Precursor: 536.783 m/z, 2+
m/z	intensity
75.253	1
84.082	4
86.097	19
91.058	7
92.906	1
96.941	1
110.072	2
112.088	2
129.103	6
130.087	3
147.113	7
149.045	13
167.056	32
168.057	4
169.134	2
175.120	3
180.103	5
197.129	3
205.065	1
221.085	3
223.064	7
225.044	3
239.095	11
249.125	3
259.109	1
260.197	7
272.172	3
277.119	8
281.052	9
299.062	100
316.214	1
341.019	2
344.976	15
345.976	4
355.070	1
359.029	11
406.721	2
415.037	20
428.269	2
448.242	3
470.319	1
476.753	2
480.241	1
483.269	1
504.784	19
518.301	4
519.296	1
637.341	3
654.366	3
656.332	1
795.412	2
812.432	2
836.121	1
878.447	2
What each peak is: 175.120 is y1 +R | 272.172 is y2 +P | 428.269 is y3 +R | 654.366 is y5 +PE | 812.432 is y7 +GT | 406.721 is y7(2+) | 480.241 is y8(2+) +M(ox) | 637.341 is y5-NH3 | 795.412 is y7-NH3 | 448.242 is y8-CH4SO(2+) | 197.129 is b2-CH4SO | 504.784 is p-CH4SO(2+) | 86.097 is immonium L/I | 112.088 is immonium R-NH3
Peptide call: IM(ox)GTPERPR - highly likely
PTMs: oxidation on M2; Explained intensity: 18%; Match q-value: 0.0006; Protein's organism: Nitrospira moscoviensis; Neutral mass: 1071.551 Da

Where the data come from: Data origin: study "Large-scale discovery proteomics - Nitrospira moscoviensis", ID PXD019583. Source organism: Nitrospira moscoviensis. Experimental condition: strain: M-1; genome: NZ_CP011801.1; material: cells; medium: NOB mineral salts medium with nitrite; setting: membrane bioreactor, steady state; extract: membrane protein fraction (DDM solubilised). Enzyme used for proteolysis: trypsin. The measurements were made on Q Exactive.